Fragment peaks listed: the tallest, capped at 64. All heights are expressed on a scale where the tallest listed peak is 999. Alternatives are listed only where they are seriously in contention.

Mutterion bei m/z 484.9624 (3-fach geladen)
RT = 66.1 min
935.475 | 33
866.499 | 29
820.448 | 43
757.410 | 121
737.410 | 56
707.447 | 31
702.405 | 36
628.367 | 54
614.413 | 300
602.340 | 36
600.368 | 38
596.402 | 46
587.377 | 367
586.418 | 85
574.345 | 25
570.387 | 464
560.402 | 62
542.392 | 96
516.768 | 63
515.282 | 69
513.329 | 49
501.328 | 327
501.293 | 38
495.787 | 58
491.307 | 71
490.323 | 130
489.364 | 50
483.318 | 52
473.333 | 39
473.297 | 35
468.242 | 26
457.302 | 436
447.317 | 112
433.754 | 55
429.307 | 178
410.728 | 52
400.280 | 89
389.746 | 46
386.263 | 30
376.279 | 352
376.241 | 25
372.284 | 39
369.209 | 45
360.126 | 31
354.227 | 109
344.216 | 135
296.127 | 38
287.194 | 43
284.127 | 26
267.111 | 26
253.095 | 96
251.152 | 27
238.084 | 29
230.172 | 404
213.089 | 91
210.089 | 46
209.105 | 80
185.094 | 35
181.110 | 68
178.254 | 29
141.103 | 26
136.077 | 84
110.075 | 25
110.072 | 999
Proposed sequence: (tmt)-GLTLHDPNK(tmt)
Probability: 0.99
PTMs: a TMT 6/10/11-plex tag on the N-terminus and a TMT 6/10/11-plex tag on K9
Calculated monoisotopic mass: 1451.8502 Da
Matched intensity: 54%
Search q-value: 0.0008
Organism: Desulfitobacterium hafniense
Measured neutral mass: 1451.865 Da
Residues the ladder does not order: none
Peak annotations:
- 110.072: immonium H
- 230.172: intact tag
- 587.377: y3
- 376.279: y1
- 501.328: b3
- 614.413: b4
- 490.323: y2
- 253.095: int HD
- 213.089: int DP
- 400.280: b2
- 586.418: a4
- 433.754: b6²⁺
- 483.318: b3-H2O
- 596.402: b4-H2O
- 287.194: b1
- 473.333: a3
- 372.284: a2
- 702.405: y4
- 473.297: y2-NH3
- 185.094: int DP-CO
- 866.499: b6
- 251.152: int LH
- 376.241: b5²⁺

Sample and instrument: The sample was prepared from Desulfitobacterium hafniense DCB-2. The sample: strain: DCB-2; material: cells; extract: OFF-Gel peptide fraction; fraction: 09. Digestion of the proteins employed trypsin. The instrument was Orbitrap Fusion Lumos, and the fragmentation method was HCD.